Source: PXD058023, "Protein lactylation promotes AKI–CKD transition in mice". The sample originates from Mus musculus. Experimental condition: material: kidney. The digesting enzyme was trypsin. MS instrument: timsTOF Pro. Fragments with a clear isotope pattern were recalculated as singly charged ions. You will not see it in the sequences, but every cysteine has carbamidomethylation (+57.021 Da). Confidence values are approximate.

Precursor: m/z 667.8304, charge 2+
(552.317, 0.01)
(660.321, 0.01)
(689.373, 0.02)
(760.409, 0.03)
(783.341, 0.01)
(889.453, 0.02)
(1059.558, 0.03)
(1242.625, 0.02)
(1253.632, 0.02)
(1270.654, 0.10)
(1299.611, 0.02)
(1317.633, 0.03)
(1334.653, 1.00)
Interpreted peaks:
y3 +K(+86.04)YR	552.32
y4 +H	689.37
y5 +A	760.41
y6 +E	889.45
y8 +GL	1059.56
b7	783.34
precursor	1334.65
Peptide matches:
1) M(+15.99)QGLEAHK(+86.04)YR (confidence 0.40)
Measured neutral mass: 1333.646 Da